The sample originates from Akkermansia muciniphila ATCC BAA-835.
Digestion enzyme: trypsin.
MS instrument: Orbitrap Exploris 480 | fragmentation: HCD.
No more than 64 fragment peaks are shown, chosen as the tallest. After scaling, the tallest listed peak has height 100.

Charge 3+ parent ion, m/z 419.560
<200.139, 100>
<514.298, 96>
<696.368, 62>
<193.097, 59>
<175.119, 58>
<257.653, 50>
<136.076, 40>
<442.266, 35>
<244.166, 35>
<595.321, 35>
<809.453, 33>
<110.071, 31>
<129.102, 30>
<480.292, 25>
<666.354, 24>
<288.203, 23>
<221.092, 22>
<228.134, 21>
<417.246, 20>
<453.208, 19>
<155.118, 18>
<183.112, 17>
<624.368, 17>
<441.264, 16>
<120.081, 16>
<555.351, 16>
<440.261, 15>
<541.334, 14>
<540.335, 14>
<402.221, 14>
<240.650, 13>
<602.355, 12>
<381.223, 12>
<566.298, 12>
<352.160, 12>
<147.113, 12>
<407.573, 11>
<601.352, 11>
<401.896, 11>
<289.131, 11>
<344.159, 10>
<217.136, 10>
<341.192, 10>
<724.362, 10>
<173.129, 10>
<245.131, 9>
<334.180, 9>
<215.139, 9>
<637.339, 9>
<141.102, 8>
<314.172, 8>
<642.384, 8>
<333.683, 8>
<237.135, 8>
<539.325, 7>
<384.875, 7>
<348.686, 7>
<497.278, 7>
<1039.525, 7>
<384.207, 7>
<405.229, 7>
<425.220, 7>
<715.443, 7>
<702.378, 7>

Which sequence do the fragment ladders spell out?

The precursor at m/z 419.560, charge 3+, has a neutral mass of 1255.658 Da.

y ladder, read from the C-terminal end, beginning with water plus a proton (19.018):
y1 147.113: +128.095 = K
y2 244.166: +97.053 = P
y3 381.223: +137.057 = H
y4 480.292: +99.069 = V
y5 595.321: +115.029 = D
y6 696.368: +101.047 = T
y7 809.453: +113.085 = L/I
MH+ - last y ion: 447.21 = a gap of unknown composition

Together the steps give (447.21 Da)LTDVHPK, with each open stretch written as its mass. L = Leu or Ile.

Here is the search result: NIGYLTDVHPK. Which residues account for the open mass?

447.21 Da is NIGY, whose residues add up to 447.212.
Peptide mass: 1255.656 Da (calculated).

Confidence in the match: secure, 99%
Assignments: 110.07 (imm. H); 129.10 (y1-18); 136.08 (imm. Y); 147.11 (y1); 200.14 (a2); 228.13 (b2); 240.65 (y4(2+)); 244.17 (y2); 348.69 (y6(2+)); 352.16 (internal DVH); 381.22 (y3); 405.23 (y7(2+)); 453.21 (internal TDVH); 480.29 (y4); 595.32 (y5); 696.37 (y6); 809.45 (y7)
Further peaks fit a co-eluting peptide: KLEALSTPELR [z=3] - 175.12 (y1); 288.20 (y2); 417.25 (y3); 442.27 (b4); 514.30 (y4); 555.35 (b5); 642.38 (b6); 702.38 (y6)